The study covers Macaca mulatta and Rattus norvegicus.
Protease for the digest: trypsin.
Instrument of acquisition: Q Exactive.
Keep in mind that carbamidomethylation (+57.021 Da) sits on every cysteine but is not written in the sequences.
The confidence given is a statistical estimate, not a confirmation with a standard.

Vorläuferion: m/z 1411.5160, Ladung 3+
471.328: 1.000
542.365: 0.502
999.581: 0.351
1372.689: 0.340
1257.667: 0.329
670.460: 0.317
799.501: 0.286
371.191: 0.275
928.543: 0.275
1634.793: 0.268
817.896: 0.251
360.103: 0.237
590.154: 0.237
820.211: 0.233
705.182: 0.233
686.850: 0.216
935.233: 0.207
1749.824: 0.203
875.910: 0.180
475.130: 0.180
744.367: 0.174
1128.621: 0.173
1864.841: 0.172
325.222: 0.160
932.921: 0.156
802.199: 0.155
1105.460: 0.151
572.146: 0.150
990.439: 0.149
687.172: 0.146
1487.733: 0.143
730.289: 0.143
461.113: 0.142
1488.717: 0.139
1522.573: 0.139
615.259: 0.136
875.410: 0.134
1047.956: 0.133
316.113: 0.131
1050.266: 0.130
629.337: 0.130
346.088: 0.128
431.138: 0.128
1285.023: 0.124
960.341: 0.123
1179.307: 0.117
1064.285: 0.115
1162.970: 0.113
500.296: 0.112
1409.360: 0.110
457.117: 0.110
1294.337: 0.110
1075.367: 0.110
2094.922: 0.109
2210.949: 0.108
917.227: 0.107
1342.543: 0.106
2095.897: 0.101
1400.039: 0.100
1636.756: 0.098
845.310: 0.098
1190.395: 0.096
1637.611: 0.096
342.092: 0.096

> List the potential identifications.
LAADEDDDDDDEDDDDEDDDDDDFDDEEAEEKAPVKK
How sure: confident

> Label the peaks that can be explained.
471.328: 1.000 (y4)
542.365: 0.502 (y5)
999.581: 0.351 (y9)
1372.689: 0.340 (y12)
1257.667: 0.329 (y11)
670.460: 0.317 (y6)
799.501: 0.286 (y7)
371.191: 0.275 (b4)
928.543: 0.275 (y8)
1634.793: 0.268 (y14)
817.896: 0.251 (y14++)
360.103: 0.237 (int. DED)
590.154: 0.237 (unknown)
820.211: 0.233 (unknown)
705.182: 0.233 (unknown)
686.850: 0.216 (y12++)
935.233: 0.207 (unknown)
1749.824: 0.203 (y15)
875.910: 0.180 (y15++ isotope)
475.130: 0.180 (int. DEDD)
744.367: 0.174 (y13++)
1128.621: 0.173 (y10)
1864.841: 0.172 (y16)
325.222: 0.160 (int. PVK)
932.921: 0.156 (y16++)
802.199: 0.155 (unknown)
1105.460: 0.151 (y19++)
572.146: 0.150 (unknown)
990.439: 0.149 (y17++)
687.172: 0.146 (unknown)
1487.733: 0.143 (y13)
730.289: 0.143 (b7)
461.113: 0.142 (int. DDDD)
1488.717: 0.139 (unknown)
1522.573: 0.139 (unknown)
615.259: 0.136 (b6)
875.410: 0.134 (y15++)
1047.956: 0.133 (y18++)
316.113: 0.131 (int. ADE)
1050.266: 0.130 (unknown)
629.337: 0.130 (y11++)
346.088: 0.128 (int. DDD)
431.138: 0.128 (int. ADED)
1285.023: 0.124 (y22++)
960.341: 0.123 (b9)
1179.307: 0.117 (unknown)
1064.285: 0.115 (unknown)
1162.970: 0.113 (y20++)
500.296: 0.112 (y9++)
1409.360: 0.110 (unknown)
457.117: 0.110 (unknown)
1294.337: 0.110 (unknown)
1075.367: 0.110 (b10)
2094.922: 0.109 (unknown)
2210.949: 0.108 (unknown)
917.227: 0.107 (unknown)
1342.543: 0.106 (unknown)
2095.897: 0.101 (unknown)
1400.039: 0.100 (y24++)
1636.756: 0.098 (unknown)
845.310: 0.098 (b8)
1190.395: 0.096 (b11)
1637.611: 0.096 (unknown)
342.092: 0.096 (int. DED-H2O)

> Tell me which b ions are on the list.
b4, b6, b7, b8, b9, b10 and b11.